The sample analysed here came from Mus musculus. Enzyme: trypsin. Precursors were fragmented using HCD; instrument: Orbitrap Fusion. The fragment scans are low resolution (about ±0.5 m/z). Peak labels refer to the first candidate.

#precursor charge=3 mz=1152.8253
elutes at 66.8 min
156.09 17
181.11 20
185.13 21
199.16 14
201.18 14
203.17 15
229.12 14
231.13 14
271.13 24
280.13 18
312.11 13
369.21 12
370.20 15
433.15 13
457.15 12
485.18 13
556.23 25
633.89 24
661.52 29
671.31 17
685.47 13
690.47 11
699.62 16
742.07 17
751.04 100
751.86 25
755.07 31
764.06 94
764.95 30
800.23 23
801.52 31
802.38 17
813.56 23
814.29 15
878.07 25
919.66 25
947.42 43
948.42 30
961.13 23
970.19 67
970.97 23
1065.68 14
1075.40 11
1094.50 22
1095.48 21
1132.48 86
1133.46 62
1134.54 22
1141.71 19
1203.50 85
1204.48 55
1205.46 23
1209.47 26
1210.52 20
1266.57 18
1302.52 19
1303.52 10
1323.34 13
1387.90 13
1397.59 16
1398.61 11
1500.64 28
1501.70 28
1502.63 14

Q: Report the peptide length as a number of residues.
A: Residues: 31.

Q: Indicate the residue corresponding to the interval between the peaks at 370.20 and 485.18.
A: The spacing of 114.98 matches aspartate (D), whose residue mass is 115.03.

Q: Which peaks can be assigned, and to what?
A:
mz,ion
156.09,y1 +H
271.13,y2 +D
370.20,y3 +V
485.18,y4 +D
556.23,y5 +A
671.31,y6 +D
800.23,y7 +E
947.42,y8 +F
1075.40,y9 +Q
1132.48,y10 +G
1203.50,y11 +A
1302.52,y12 +V
1500.64,y14 +PT
751.04,y14(2+)
801.52,y15(2+) +T
231.13,b2 +TE
433.15,b4 +DS
1094.50,b9
1209.47,b10 +D
1266.57,b11 +G
633.89,b11(2+)
1397.59,b12 +M
764.06,b13(2+) +E
813.56,b14(2+) +V
878.07,b15(2+) +E
203.17,a2
948.42,y8+i
1133.46,y10+i
1204.48,y11+i
1210.52,b10+i
1303.52,y12+i
1398.61,b12+i
1501.70,y14+i

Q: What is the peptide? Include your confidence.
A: TEDSVRNYEDGMEVETTPTVAGQFEDADVDH (confident)

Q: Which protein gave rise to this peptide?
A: Methylosome subunit pICln (Clns1a, Q61189), residues 206 to 236.

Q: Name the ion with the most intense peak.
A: m/z 751.04 is due to y14(2+), that is, the last 14 residues (PTVAGQFEDADVDH), charge 2+.

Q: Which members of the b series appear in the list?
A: b2, b4, b9, b10, b11, b12, b13, b14 and b15.

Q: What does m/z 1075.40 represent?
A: For m/z 1075.40, the assignment is y9: the last 9 residues (QFEDADVDH), charge 1+.